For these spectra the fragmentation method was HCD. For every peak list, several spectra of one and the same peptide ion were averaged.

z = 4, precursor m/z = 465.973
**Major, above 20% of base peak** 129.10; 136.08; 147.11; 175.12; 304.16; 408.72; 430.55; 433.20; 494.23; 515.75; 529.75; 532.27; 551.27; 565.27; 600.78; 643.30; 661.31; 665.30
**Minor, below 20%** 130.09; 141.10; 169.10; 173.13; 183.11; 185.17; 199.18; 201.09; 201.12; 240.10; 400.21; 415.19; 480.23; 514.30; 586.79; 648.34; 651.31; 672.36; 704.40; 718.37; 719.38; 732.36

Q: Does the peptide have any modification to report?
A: No, none to report.

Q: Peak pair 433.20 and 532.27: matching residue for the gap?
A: Difference 99.07, in line with valine (V) (residue mass 99.07).

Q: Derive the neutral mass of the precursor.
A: Applying (m/z − 1.00728) × 4 yields 1859.863 Da.

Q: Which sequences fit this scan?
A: {"ERREEESAAAAEVEER": "99%"}

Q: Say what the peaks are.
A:
  175.12 y1
  201.09 int. AE
  304.16 y2
  415.19 b6²⁺
  433.20 y3
  494.23 b8²⁺
  529.75 b9²⁺
  532.27 y4
  565.27 b10²⁺
  600.78 b11²⁺
  643.30 y5-H2O
  661.31 y5
  665.30 b12²⁺
  732.36 y6

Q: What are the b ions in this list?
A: b6, b8, b9, b10, b11 and b12.

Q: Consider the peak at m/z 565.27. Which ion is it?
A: Ion b10²⁺ is the peak at m/z 565.27: the first 10 residues (ERREEESAAA), charge 2+.

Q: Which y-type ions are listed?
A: y1, y2, y3, y4, y5 and y6.